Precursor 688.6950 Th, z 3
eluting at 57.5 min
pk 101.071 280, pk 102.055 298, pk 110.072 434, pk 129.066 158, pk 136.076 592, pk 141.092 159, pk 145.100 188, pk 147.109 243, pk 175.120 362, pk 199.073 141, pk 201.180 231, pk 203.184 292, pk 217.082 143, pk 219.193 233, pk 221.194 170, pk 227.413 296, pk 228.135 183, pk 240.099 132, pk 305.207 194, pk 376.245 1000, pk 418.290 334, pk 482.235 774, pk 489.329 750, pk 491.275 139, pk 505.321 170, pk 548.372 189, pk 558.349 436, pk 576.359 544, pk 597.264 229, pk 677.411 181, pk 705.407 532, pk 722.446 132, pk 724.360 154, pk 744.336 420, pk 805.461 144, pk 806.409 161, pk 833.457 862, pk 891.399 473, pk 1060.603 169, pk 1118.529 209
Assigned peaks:
- 175.120: y1 +R
- 482.235: y4 +YSG
- 597.264: y5 +D
- 744.336: y6 +F
- 891.399: y7 +F
- 1118.529: y9 +NI
- 376.245: b1 +(itraq8)-A
- 489.329: b2 +L
- 576.359: b3 +S
- 705.407: b4 +E
- 833.457: b5 +Q
- 1060.603: b7 +IN
- 558.349: b3-H2O
- 548.372: a3
- 677.411: a4
- 199.073: internal SE-H2O
- 217.082: internal SE
- 228.135: internal IN
- 101.071: Imm-Q
- 102.055: Imm-E
- 136.076: Imm-Y
Best candidate: (itraq8)-ALSEQINIFFDYSGR
Estimated probability: 99%
Formula: C87[13C]7H142N23[15N]O28
Precursor mass error: +0.1 ppm
Intensity explained: 69%
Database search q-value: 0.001
Measured neutral mass: 2063.063 Da
Order not fixed by the main ion series: Y12-G14

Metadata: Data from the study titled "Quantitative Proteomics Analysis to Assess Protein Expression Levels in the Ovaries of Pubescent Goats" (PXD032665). Sample from Capra hircus. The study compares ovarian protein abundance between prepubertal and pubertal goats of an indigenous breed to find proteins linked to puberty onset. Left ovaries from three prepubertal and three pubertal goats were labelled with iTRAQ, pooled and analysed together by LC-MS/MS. Experimental condition: strain: Anhui white goat; material: ovary; itraq mix: prepubertal and pubertal ovaries. Protein cleavage by trypsin. Acquisition was done on Q Exactive HF.